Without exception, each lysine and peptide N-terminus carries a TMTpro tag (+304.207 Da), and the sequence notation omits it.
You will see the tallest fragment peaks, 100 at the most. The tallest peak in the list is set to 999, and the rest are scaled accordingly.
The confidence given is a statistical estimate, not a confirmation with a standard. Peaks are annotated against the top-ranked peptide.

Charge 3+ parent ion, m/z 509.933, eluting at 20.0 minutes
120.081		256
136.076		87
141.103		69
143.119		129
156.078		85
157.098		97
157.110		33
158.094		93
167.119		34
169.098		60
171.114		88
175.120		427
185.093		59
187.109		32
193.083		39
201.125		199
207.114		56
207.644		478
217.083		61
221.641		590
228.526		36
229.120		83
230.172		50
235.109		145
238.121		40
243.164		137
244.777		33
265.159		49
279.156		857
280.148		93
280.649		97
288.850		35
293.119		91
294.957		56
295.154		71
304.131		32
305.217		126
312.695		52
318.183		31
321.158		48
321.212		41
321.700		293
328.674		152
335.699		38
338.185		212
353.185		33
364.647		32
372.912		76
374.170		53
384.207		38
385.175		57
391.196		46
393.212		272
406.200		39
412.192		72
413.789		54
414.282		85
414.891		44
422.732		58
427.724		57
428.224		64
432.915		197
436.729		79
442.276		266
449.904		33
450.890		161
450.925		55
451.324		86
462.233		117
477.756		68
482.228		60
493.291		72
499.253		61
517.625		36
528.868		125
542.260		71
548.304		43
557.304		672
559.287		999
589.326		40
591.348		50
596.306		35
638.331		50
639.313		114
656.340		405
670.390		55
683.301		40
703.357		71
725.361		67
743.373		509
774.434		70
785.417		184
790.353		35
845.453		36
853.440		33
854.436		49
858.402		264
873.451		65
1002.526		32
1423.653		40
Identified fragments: 559.287 (y5), 279.156 (b2^2+), 557.304 (b2), 221.641 (b1^2+), 743.373 (y7), 175.120 (y1), 656.340 (y6), 393.212 (b4^2+), 442.276 (b1), 858.402 (y8), 201.125 (int DI-28), 785.417 (b4), 328.674 (y6^2+), 305.217 (intact tag), 462.233 (y4), 639.313 (y6-17), 157.098 (int SP-28), 158.094 (y1-17), 280.148 (y5^2+), 414.282 (a1), 229.120 (int DI), 436.729 (b5^2+), 542.260 (y5-17), 141.103 (int PA-28), 725.361 (y7-18), 217.083 (int SE), 169.098 (int PA), 482.228 (int PPASE), 185.093 (int SP), 427.724 (b5-18^2+), 385.175 (int PASE), 670.390 (b3), 374.170 (y3-17), 638.331 (y6-18), 854.436 (b5-18), 391.196 (y3), 335.699 (b3^2+), 384.207 (b4-18^2+), 353.185 (int SPPA), 157.110 (y1-18)
Top hit: HDIDSPPASER
Estimated confidence: 0.99
Other contenders: none in contention
Modified residues: only the fixed ones | Elemental formula: C58[13C]7H103N17[15N]2O23 | Monoisotopic mass: 1526.7650 Da | Matched intensity: 62% | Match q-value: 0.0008 | From protein: DOMON domain-containing protein FRRS1L (Frrs1l, B1AXV0) | Protein's organism: Mus musculus | Residues the ladder does not order: S9-E10

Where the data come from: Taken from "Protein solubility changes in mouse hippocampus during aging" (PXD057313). Source organism: Mus musculus. Experimental condition: run type: fraction series; material: hippocampus; fraction: 11. Protein cleavage by trypsin. The spectra come from Orbitrap Exploris 480, and fragmentation was by HCD.